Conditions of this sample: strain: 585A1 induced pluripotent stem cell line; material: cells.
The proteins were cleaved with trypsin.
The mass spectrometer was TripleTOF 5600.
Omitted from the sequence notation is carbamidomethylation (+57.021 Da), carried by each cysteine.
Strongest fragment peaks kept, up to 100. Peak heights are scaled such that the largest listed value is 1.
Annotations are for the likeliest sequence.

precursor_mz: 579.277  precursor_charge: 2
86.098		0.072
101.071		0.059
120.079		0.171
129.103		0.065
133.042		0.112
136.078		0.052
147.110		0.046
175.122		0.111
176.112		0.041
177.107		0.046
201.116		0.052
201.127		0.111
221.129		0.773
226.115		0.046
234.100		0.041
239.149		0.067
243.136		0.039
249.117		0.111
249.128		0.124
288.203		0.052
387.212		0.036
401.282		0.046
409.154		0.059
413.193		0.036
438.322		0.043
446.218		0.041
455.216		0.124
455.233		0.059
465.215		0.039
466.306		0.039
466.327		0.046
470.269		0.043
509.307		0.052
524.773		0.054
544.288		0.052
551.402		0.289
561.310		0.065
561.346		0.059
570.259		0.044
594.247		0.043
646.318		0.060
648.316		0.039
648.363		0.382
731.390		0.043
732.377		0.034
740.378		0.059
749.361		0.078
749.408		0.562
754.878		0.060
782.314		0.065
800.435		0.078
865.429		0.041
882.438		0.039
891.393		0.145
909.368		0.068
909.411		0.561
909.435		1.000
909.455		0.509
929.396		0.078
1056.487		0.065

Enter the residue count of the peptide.
9 residues long.

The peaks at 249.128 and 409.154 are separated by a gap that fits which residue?
A gap of 160.026 fits cysteine (C) with carbamidomethylation, residue mass 160.031.

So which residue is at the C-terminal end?
Arginine, symbol R.

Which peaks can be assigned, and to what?
| m/z | ion |
|---|---|
| 86.10 | imm L/I |
| 120.08 | imm F |
| 133.04 | imm C(cam) |
| 175.12 | y1 |
| 221.13 | a2 |
| 249.13 | b2 |
| 288.20 | y2 |
| 401.28 | y3 |
| 409.15 | b3 |
| 446.22 | y7-H2O²⁺ |
| 455.22 | y7²⁺ |
| 544.29 | y4-NH3 |
| 561.31 | y4 |
| 731.39 | y6-H2O |
| 732.38 | y6-NH3 |
| 749.41 | y6 |
| 909.44 | y7 |
| 1056.49 | y8 |

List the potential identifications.
TFCTSCLIR (0.99)

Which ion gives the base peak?
For m/z 909.435, the assignment is y7: the last 7 residues (CTSCLIR), charge 1+.

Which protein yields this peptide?
Palmitoyltransferase ZDHHC13 (ZDHHC13, Q8IUH4), residues 426 to 434.

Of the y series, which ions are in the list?
y1, y2, y3, y4, y6, y7 and y8.